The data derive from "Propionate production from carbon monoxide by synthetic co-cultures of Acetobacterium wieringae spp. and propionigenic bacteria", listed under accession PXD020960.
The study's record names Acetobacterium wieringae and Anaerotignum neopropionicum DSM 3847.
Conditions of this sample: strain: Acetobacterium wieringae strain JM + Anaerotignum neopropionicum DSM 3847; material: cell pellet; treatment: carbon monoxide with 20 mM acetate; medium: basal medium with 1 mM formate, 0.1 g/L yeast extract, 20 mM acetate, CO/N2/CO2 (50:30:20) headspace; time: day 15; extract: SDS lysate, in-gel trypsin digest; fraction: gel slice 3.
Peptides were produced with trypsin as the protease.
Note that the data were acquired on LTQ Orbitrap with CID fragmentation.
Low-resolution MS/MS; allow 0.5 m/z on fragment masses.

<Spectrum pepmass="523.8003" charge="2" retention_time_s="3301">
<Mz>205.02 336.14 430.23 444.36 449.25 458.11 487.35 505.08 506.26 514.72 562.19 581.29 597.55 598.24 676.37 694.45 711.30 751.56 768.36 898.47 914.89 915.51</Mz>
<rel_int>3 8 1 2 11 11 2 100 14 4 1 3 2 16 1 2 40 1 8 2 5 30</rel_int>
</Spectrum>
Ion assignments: [(336.14, "y_3"), (449.25, "y_4"), (598.24, "b_6"), (711.30, "b_7"), (768.36, "b_8"), (915.51, "b_9"), (581.29, "b_6-NH3"), (694.45, "b_7-NH3"), (898.47, "b_9-NH3"), (514.72, "p-H2O++")]
Sequence: IGAENIIGFL (confident)
Modifications: none
Elemental formula: C49H79N11O14
Monoisotopic mass: 1045.5808 Da
Precursor mass error: +5.0 ppm
Explained intensity: 46%
Bonds covered: 4 of 9
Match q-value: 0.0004